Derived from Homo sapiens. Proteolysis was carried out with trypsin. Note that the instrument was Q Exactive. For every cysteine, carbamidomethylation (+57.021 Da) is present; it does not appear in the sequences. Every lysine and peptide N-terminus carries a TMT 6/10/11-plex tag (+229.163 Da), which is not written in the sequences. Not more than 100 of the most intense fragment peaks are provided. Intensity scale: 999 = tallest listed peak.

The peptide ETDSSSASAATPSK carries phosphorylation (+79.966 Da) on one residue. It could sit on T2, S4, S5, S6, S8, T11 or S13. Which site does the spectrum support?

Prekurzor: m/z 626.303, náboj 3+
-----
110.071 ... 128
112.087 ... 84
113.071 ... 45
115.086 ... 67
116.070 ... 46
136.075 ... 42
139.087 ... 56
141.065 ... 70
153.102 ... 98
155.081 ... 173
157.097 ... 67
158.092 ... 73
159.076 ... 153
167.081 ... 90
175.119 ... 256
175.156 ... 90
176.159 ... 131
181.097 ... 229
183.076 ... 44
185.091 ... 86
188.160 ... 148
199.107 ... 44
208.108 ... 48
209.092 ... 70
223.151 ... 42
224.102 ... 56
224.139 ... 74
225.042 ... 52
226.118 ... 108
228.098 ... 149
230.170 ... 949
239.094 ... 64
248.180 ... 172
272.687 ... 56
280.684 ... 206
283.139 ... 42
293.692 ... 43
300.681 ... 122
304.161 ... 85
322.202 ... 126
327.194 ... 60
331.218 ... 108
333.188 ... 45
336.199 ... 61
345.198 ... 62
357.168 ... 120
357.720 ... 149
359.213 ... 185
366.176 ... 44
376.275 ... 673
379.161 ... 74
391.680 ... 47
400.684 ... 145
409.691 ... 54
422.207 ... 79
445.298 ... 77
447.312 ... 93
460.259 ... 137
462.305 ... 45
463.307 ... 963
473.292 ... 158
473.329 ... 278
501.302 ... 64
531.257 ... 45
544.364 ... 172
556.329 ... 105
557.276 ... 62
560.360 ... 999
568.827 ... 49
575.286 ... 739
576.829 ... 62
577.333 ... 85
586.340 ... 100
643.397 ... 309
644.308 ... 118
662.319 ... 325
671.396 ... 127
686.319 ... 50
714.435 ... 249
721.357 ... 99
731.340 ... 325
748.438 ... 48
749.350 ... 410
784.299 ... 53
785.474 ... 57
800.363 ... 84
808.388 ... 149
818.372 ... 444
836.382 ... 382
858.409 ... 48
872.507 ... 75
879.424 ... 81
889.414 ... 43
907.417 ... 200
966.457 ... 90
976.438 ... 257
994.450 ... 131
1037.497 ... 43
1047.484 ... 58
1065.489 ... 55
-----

The signal assigned to y3(2+) at 280.684, y2 at 463.307 and y3 at 560.360 is compatible with T11 and not with S13. The evidence from b8 at 994.450 and b9 at 1065.489 fits T11 and not S8. The observation of b6 at 836.382, b7 at 907.417 and b8 at 994.450 is consistent with T11 and inconsistent with S6. Site = T11; peptide = ETDSSSASAAT(+79.97)PSK.

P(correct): 0.99
Ions assigned:
560.360,y3
463.307,y2
230.170,intact tag
575.286,b3
376.275,y1
818.372,b6-H2O
749.350,b5
836.382,b6
662.319,b4
731.340,b5-H2O
643.397,y4-H3PO4
976.438,b8-H2O
714.435,y5-H3PO4
280.684,y3(2+)
907.417,b7
359.213,b1
159.076,internal SA
357.720,y5-H3PO4(2+)
808.388,a6
460.259,b2
994.450,b8
322.202,y4-H3PO4(2+)
644.308,b4-H2O
331.218,a1
721.357,a5
167.081,internal PS-H2O
966.457,a8
185.091,internal PS
879.424,a7
445.298,y2-H2O
872.507,y7-H3PO4
141.065,internal SA-H2O
157.097,internal PS-CO
557.276,b3-H2O
1047.484,b9-H2O
785.474,y6-H3PO4
1065.489,b9
1037.497,a9
889.414,b7-H2O
223.151,y2-H2O(2+)